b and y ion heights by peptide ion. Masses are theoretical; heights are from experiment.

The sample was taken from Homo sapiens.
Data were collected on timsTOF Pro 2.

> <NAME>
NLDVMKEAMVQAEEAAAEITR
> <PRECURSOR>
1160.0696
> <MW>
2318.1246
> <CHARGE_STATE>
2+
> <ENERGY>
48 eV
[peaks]
- [343.161]=0.892 [b3]
- [389.251]=0.200 [y3]
- [442.230]=0.615 [b4]
- [589.330]=1.000 [y5]
- [731.405]=0.923 [y7]
- [830.408]=0.154 [b7]
- [989.490]=0.662 [y9]
- [1060.527]=0.154 [y10]
- [1131.554]=0.154 [b10]
- [1287.654]=0.308 [y12]
- [1459.692]=0.415 [b13]
- [1489.732]=0.185 [y14]
- [1618.774]=0.154 [y15]
END

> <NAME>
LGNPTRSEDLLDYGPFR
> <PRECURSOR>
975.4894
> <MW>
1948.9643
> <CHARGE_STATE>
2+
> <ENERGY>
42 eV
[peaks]
- [483.256]=0.685 [b5]
- [639.325]=1.000 [y5]
- [639.357]=0.389 [b6]
- [970.459]=0.574 [b9]
- [980.520]=0.500 [y8]
- [1311.622]=0.370 [y11]
- [1311.654]=0.185 [b12]
END

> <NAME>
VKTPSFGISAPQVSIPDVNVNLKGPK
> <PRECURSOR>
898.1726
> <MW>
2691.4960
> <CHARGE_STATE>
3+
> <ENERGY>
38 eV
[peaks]
- [228.171]=0.351 [b2]
- [329.218]=0.153 [b3]
- [429.282]=0.183 [y4]
- [435.264]=0.687 [y8²⁺]
- [513.303]=0.115 [b5]
- [590.838]=1.000 [y11²⁺]
- [607.332]=0.527 [b12²⁺]
- [647.380]=0.466 [y12²⁺]
- [656.409]=0.084 [y6]
- [656.867]=0.183 [b13²⁺]
- [690.896]=0.282 [y13²⁺]
- [700.383]=0.374 [b14²⁺]
- [756.925]=0.389 [b15²⁺]
- [830.477]=0.244 [b8]
- [852.986]=0.084 [y16²⁺]
- [869.520]=0.176 [y8]
- [888.504]=0.237 [y17²⁺]
- [912.499]=0.267 [b18²⁺]
- [917.509]=0.076 [b9]
- [968.589]=0.221 [y9]
- [988.546]=0.160 [b10]
- [988.562]=0.176 [y19²⁺]
- [1017.073]=0.427 [y20²⁺]
- [1083.616]=0.511 [y10]
- [1134.123]=0.687 [y22²⁺]
- [1180.668]=0.924 [y11]
- [1182.650]=0.076 [y23²⁺]
- [1213.658]=0.191 [b12]
- [1233.174]=0.168 [y24²⁺]
- [1293.753]=0.168 [y12]
- [1312.726]=0.527 [b13]
- [1380.785]=0.214 [y13]
- [1399.758]=0.214 [b14]
- [1479.853]=0.153 [y14]
- [1512.842]=0.221 [b15]
END

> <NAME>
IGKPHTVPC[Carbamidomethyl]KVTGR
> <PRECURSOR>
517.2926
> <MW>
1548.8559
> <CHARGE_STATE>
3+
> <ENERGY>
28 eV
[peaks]
- [333.188]=1.000 [y3]
- [360.695]=0.439 [y6²⁺]
- [409.221]=0.561 [y7²⁺]
- [432.257]=0.794 [y4]
- [509.279]=0.523 [y9²⁺]
- [560.352]=0.215 [y5]
- [577.809]=0.252 [y10²⁺]
- [626.335]=0.542 [y11²⁺]
- [634.367]=0.299 [b6]
- [659.869]=0.196 [b12²⁺]
- [718.893]=0.206 [y13²⁺]
- [720.382]=0.262 [y6]
- [733.436]=0.365 [b7]
- [817.435]=0.486 [y7]
- [990.519]=0.093 [b9]
- [1017.551]=0.495 [y9]
- [1118.614]=0.093 [b10]
- [1154.610]=0.187 [y10]
END

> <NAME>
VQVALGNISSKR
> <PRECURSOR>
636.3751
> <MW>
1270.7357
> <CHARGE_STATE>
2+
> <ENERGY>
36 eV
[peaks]
- [327.203]=0.444 [b3]
- [398.240]=0.519 [b4]
- [477.278]=0.778 [y4]
- [590.362]=0.185 [y5]
- [704.405]=0.759 [y6]
- [761.426]=0.852 [y7]
- [874.510]=0.463 [y8]
- [945.548]=0.796 [y9]
- [1044.616]=1.000 [y10]
- [1172.675]=0.871 [y11]
END

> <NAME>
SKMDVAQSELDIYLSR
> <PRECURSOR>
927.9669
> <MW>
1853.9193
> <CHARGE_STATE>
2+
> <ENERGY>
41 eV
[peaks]
- [262.151]=0.683 [y2]
- [462.202]=0.571 [b4]
- [538.298]=0.365 [y4]
- [561.270]=0.635 [b5]
- [632.307]=0.175 [b6]
- [651.382]=0.667 [y5]
- [760.366]=0.349 [b7]
- [766.409]=1.000 [y6]
- [847.398]=0.381 [b8]
- [1008.536]=0.159 [y8]
- [1095.568]=0.206 [y9]
- [1204.551]=0.333 [b11]
- [1223.627]=0.159 [y10]
- [1294.664]=0.413 [y11]
- [1393.732]=0.365 [y12]
- [1480.699]=0.524 [b13]
- [1508.759]=0.159 [y13]
- [1639.800]=0.175 [y14]
END

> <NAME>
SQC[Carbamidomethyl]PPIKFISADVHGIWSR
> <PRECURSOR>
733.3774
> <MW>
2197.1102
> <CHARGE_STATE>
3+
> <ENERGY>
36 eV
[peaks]
- [216.098]=0.553 [b2]
- [376.129]=0.476 [b3]
- [378.201]=0.757 [y6²⁺]
- [406.210]=0.563 [b7²⁺]
- [427.735]=0.893 [y7²⁺]
- [448.230]=0.612 [y3]
- [473.181]=0.117 [b4]
- [479.744]=0.126 [b8²⁺]
- [485.249]=0.350 [y8²⁺]
- [520.767]=0.495 [y9²⁺]
- [561.314]=0.447 [y4]
- [564.283]=0.107 [y10²⁺]
- [579.802]=0.252 [b10²⁺]
- [618.336]=0.922 [y5]
- [620.825]=0.252 [y11²⁺]
- [672.834]=0.708 [b12²⁺]
- [755.395]=0.505 [y6]
- [758.407]=0.408 [y13²⁺]
- [811.413]=0.097 [b7]
- [814.949]=0.262 [y14²⁺]
- [819.409]=0.612 [b15²⁺]
- [854.463]=0.728 [y7]
- [863.475]=0.417 [y15²⁺]
- [912.002]=1.000 [y16²⁺]
- [958.482]=0.427 [b8]
- [969.490]=0.718 [y8]
- [992.017]=0.573 [y17²⁺]
- [1012.507]=0.097 [b18²⁺]
- [1040.527]=0.252 [y9]
- [1056.046]=0.388 [y18²⁺]
- [1127.559]=0.243 [y10]
- [1229.635]=0.097 [b11]
- [1344.662]=0.107 [b12]
- [1387.712]=0.097 [y12]
- [1443.730]=0.447 [b13]
END

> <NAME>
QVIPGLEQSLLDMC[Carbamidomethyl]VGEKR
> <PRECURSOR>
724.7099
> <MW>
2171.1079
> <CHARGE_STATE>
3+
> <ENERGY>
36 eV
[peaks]
- [228.134]=0.667 [b2]
- [341.218]=0.470 [b3]
- [374.692]=0.394 [y6²⁺]
- [489.278]=1.000 [y4]
- [497.726]=0.561 [y8²⁺]
- [554.268]=0.333 [y9²⁺]
- [588.346]=0.667 [y5]
- [608.377]=0.788 [b6]
- [654.326]=0.803 [y11²⁺]
- [748.377]=0.303 [y6]
- [782.877]=0.879 [y13²⁺]
- [916.456]=0.651 [y16²⁺]
- [972.998]=0.621 [y17²⁺]
- [994.444]=0.773 [y8]
- [1107.529]=0.606 [y9]
- [1220.613]=0.849 [y10]
- [1307.645]=0.333 [y11]
END

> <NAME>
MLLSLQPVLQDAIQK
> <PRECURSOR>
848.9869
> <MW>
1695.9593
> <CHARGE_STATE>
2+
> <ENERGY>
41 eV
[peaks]
- [245.132]=0.606 [b2]
- [275.171]=0.346 [y2]
- [358.216]=0.638 [b3]
- [445.248]=0.323 [b4]
- [459.293]=0.653 [y4]
- [558.332]=0.504 [b5]
- [574.320]=0.268 [y5]
- [686.391]=0.378 [b6]
- [702.378]=0.937 [y6]
- [815.462]=0.504 [y7]
- [882.512]=0.228 [b8]
- [914.531]=0.331 [y8]
- [1011.583]=1.000 [y9]
- [1139.642]=0.197 [y10]
- [1252.726]=0.268 [y11]
- [1309.718]=0.244 [b12]
- [1339.758]=0.165 [y12]
- [1452.842]=0.205 [y13]
END

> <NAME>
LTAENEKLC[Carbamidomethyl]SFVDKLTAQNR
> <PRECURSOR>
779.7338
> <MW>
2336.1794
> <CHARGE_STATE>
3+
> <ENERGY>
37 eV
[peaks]
- [289.162]=0.651 [y2]
- [415.219]=0.128 [b4]
- [415.746]=0.279 [y7²⁺]
- [417.220]=0.465 [y3]
- [488.258]=0.663 [y4]
- [522.793]=0.593 [y9²⁺]
- [573.777]=0.116 [b10²⁺]
- [589.305]=0.442 [y5]
- [596.328]=0.477 [y10²⁺]
- [639.844]=0.512 [y11²⁺]
- [647.311]=0.930 [b11²⁺]
- [702.389]=0.395 [y6]
- [719.859]=0.477 [y12²⁺]
- [776.401]=0.337 [y13²⁺]
- [786.399]=0.302 [b7]
- [830.484]=0.546 [y7]
- [840.448]=0.546 [y14²⁺]
- [874.948]=0.116 [b15²⁺]
- [904.970]=0.558 [y15²⁺]
- [945.511]=0.686 [y8]
- [961.991]=1.000 [y16²⁺]
- [1025.020]=0.488 [b18²⁺]
- [1026.513]=0.302 [y17²⁺]
- [1044.580]=0.500 [y9]
- [1062.031]=0.582 [y18²⁺]
- [1112.555]=0.279 [y19²⁺]
- [1146.546]=0.244 [b10]
- [1191.648]=0.163 [y10]
- [1278.680]=0.140 [y11]
- [1293.614]=0.128 [b11]
- [1392.683]=0.395 [b12]
END

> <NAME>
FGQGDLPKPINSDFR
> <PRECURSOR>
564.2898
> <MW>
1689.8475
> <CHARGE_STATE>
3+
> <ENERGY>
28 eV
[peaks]
- [322.187]=0.307 [y2]
- [333.156]=0.614 [b3]
- [424.717]=0.416 [y7²⁺]
- [488.764]=0.109 [y8²⁺]
- [524.246]=0.356 [y4]
- [537.291]=0.456 [y9²⁺]
- [593.833]=0.426 [y10²⁺]
- [638.289]=0.307 [y5]
- [651.346]=0.634 [y11²⁺]
- [679.857]=0.396 [y12²⁺]
- [743.886]=0.248 [y13²⁺]
- [772.397]=1.000 [y14²⁺]
- [843.436]=0.099 [b8]
- [848.426]=0.386 [y7]
- [976.521]=0.317 [y8]
- [1073.574]=0.337 [y9]
- [1254.648]=0.109 [b12]
END

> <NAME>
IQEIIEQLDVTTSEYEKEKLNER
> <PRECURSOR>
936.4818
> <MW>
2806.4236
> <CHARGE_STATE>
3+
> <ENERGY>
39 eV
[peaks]
- [242.150]=0.177 [b2]
- [371.193]=0.302 [b3]
- [418.204]=0.412 [y3]
- [458.764]=0.404 [y7²⁺]
- [484.277]=1.000 [b4]
- [531.289]=0.294 [y4]
- [597.361]=0.323 [b5]
- [659.383]=0.441 [y5]
- [669.338]=0.096 [y10²⁺]
- [712.854]=0.081 [y11²⁺]
- [726.403]=0.323 [b6]
- [763.378]=0.096 [y12²⁺]
- [813.902]=0.081 [y13²⁺]
- [854.462]=0.096 [b7]
- [916.521]=0.375 [y7]
- [920.950]=0.088 [y15²⁺]
- [967.546]=0.074 [b8]
- [977.492]=0.412 [y16²⁺]
- [1010.510]=0.110 [b17²⁺]
- [1041.521]=0.765 [y17²⁺]
- [1106.042]=0.551 [y18²⁺]
- [1162.584]=0.507 [y19²⁺]
- [1181.641]=0.198 [b10]
- [1208.627]=0.074 [y9]
- [1219.126]=0.316 [y20²⁺]
- [1252.642]=0.088 [b21²⁺]
- [1283.648]=0.676 [y21²⁺]
END

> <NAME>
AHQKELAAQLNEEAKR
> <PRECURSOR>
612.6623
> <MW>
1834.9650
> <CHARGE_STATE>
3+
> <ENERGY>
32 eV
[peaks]
- [303.214]=0.633 [y2]
- [316.672]=0.380 [y5²⁺]
- [337.162]=0.139 [b3]
- [354.195]=0.759 [b6²⁺]
- [373.693]=0.899 [y6²⁺]
- [389.714]=0.785 [b7²⁺]
- [425.233]=0.583 [b8²⁺]
- [430.235]=0.696 [y7²⁺]
- [465.257]=0.139 [b4]
- [489.262]=0.532 [b9²⁺]
- [503.294]=0.595 [y4]
- [594.299]=0.291 [b5]
- [632.336]=0.557 [y5]
- [707.383]=0.342 [b6]
- [746.379]=1.000 [y6]
- [750.412]=0.722 [y13²⁺]
- [778.421]=0.519 [b7]
- [849.458]=0.646 [b8]
- [859.463]=0.620 [y7]
- [977.516]=0.139 [b9]
- [987.522]=0.291 [y8]
- [1058.559]=0.354 [y9]
- [1129.596]=0.127 [y10]
- [1242.680]=0.443 [y11]
- [1371.723]=0.595 [y12]
END